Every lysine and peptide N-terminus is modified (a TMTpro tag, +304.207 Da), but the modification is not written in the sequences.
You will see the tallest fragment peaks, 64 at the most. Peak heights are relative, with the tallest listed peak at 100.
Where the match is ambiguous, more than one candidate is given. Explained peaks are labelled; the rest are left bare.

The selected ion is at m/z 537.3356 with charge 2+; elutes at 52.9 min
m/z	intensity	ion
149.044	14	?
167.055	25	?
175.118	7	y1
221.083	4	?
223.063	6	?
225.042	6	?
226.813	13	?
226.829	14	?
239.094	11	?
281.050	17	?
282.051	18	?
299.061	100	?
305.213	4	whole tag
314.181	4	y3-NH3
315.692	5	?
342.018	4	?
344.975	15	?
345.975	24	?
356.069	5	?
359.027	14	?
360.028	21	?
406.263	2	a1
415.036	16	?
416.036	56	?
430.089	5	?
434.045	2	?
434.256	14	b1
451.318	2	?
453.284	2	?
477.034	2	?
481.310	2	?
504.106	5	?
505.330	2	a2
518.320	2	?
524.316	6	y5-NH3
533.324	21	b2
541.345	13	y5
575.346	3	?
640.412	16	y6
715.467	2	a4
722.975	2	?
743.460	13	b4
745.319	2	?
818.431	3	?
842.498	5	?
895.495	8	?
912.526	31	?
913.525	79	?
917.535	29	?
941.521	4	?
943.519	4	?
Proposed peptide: EVPIVGR (90%)
Molecular formula: C42[13C]7H85N11[15N]2O13 | Error: +0.1 ppm | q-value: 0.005 | Precursor neutral mass: 1072.657 Da | Order not shown by the fragments: P3-I4, V5-G6

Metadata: The proteins underwent trypsin digestion. Acquisition instrument: Orbitrap Fusion Lumos.